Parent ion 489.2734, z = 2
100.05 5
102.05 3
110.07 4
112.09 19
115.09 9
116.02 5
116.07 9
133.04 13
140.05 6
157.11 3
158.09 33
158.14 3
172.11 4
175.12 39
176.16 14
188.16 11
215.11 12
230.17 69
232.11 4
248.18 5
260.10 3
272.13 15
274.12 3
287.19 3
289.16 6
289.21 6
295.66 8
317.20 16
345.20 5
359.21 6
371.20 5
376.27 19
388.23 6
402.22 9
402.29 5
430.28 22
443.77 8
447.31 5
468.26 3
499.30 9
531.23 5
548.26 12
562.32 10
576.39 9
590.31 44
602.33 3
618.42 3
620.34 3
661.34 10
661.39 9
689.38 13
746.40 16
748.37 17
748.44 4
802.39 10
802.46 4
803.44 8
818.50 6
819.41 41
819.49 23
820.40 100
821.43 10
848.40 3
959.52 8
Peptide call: (+229.16)-SIC(+57.02)VGGR (prob. 99%)
Cleavages seen: 6 of 6 | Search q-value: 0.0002 | Protein: Fz1-like protein (A0A1Q1N9P7) | Precursor neutral mass: 976.532 Da | Residues the ladder does not order: none
Ion assignments: 175.12 (y(1)) | 289.16 (y(3)) | 388.23 (y(4)) | 548.26 (y(5)) | 661.34 (y(6)) | 317.20 (b(1)) | 430.28 (b(2)) | 590.31 (b(3)) | 689.38 (b(4)) | 746.40 (b(5)) | 157.11 (y(1)-H2O) | 158.09 (y(1)-NH3) | 215.11 (y(2)-NH3) | 272.13 (y(3)-NH3) | 371.20 (y(4)-NH3) | 531.23 (y(5)-NH3) | 289.21 (a(1)) | 402.29 (a(2)) | 562.32 (a(3)) | 661.39 (a(4)) | 112.09 (R-NH3 immonium) | 133.04 (C(cam) immonium) | 230.17 (tag ion)

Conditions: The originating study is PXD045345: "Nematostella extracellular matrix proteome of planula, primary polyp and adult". Organism of origin: Nematostella vectensis. Recorded for this sample: material: decellularized mesoglea (extracellular matrix). Proteins were proteolysed with trypsin. MS/MS acquired on Q Exactive.